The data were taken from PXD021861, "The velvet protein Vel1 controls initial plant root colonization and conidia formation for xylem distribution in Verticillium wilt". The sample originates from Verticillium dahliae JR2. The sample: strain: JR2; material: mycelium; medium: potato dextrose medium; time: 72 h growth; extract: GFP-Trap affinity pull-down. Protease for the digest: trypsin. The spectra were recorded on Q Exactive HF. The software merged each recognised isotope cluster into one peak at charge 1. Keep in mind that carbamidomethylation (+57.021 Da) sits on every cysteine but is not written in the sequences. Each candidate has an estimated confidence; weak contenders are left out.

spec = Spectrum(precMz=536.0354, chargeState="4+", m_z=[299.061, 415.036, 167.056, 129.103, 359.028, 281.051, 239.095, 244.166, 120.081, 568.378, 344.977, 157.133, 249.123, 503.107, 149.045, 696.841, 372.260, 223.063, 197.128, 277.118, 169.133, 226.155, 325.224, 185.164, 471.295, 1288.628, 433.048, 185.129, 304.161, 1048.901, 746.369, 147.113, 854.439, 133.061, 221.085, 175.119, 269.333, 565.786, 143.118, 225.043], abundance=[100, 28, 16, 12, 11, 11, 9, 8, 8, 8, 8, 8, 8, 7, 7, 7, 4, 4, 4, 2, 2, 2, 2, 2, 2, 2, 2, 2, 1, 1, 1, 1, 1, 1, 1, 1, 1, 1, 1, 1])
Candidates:
#1 FEEKDRPLDTGVDAPVKPK: 90%
Elemental formula: C95H153N25O31; Theoretical neutral mass: 2140.1164 Da; Mass error: -1.8 ppm; Intensity explained: 19%; Cleavages seen: 7 of 18; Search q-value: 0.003; From protein: Plasma membrane ATPase (BJF96_g5017, A0A2J8C3N6); Neutral mass: 2140.112 Da; Order taken from the database: F1-E2, E3-D9, T10-G11, V12-A14, P15-V16
Assignments:
120.08 → imm F
129.10 → y(1)-H2O
147.11 → y(1)
226.16 → y(2)-H2O
244.17 → y(2)
249.12 → a(2)
277.12 → b(2)
372.26 → y(3)
565.79 → b(9)^2
568.38 → y(5)
1288.63 → b(11)